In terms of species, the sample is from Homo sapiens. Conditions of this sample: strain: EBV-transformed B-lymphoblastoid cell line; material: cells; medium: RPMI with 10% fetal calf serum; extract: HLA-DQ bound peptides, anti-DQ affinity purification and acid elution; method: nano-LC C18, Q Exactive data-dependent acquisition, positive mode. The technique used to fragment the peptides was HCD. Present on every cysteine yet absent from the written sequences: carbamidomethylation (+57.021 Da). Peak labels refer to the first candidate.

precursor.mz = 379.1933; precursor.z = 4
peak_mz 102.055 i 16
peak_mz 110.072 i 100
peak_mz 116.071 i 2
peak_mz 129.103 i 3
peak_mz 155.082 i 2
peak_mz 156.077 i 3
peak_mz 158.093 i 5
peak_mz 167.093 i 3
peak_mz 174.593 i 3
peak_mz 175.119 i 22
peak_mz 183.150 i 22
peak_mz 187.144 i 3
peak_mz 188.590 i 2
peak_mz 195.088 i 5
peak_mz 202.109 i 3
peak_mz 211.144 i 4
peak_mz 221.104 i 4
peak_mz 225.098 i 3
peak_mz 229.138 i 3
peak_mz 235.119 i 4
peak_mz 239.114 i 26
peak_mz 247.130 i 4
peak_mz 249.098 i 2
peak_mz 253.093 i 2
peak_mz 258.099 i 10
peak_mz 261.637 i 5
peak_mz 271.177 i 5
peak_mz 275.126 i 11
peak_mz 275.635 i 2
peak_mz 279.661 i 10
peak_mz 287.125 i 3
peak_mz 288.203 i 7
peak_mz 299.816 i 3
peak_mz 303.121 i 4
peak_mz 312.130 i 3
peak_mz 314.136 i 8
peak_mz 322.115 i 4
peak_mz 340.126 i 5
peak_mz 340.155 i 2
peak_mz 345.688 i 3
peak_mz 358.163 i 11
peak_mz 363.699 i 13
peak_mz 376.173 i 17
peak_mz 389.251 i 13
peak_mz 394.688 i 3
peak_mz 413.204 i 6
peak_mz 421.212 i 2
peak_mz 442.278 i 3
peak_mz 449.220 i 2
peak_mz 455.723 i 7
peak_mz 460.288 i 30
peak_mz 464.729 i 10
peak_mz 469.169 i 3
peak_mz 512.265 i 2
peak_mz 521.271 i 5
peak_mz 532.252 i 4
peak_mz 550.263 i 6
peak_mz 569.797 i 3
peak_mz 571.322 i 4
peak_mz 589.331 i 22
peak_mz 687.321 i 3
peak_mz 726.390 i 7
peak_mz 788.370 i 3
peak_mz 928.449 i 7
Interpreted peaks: 175.119 is y1, 288.203 is y2, 389.251 is y3, 460.288 is y4, 589.331 is y5, 726.390 is y6, 363.699 is y6++, 421.212 is y7++, 928.449 is y8, 464.729 is y8++, 521.271 is y9++, 569.797 is y10++, 239.114 is b2, 376.173 is b3, 188.590 is b3++, 788.370 is b7, 394.688 is b7++, 158.093 is y1-NH3, 271.177 is y2-NH3, 442.278 is y4-H2O, 571.322 is y5-H2O, 455.723 is y8-H2O++, 512.265 is y9-H2O++, 221.104 is b2-H2O, 358.163 is b3-H2O, 183.150 is int. PL-CO, 211.144 is int. PL, 225.098 is int. DH-CO, 235.119 is int. HP, 247.130 is int. HH-CO, 253.093 is int. DH, 275.126 is int. HH, 322.115 is int. SDH-H2O, 340.126 is int. SDH, 413.204 is int. PLSD, 469.169 is int. SDHE, 550.263 is int. PLSDH, 102.055 is imm. E, 110.072 is imm. H
Plausible peptides:
1) THHPLSDHEATLR (prob. 0.50)
2) THHPISDHEATLR (prob. 0.50)
Precursor neutral mass: 1512.744 Da